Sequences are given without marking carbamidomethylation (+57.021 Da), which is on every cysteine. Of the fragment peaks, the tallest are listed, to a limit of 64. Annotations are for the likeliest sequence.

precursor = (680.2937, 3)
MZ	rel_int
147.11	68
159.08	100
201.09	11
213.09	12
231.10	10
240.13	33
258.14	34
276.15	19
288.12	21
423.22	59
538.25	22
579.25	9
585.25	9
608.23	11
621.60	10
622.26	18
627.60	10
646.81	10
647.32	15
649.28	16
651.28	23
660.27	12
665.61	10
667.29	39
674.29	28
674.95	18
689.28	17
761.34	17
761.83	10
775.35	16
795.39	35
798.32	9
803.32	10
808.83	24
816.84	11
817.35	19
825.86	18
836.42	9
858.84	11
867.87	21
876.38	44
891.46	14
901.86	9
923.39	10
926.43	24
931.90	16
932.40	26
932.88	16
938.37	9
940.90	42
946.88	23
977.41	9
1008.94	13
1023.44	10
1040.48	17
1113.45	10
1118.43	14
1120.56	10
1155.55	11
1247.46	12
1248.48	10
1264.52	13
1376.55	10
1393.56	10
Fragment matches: no ion series assigned
Proposed peptide: unassigned

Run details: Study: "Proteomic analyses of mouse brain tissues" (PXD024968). Organism: Mus musculus. The digestion used trypsin. For these measurements the instrument was Q Exactive HF and fragmentation was done by HCD.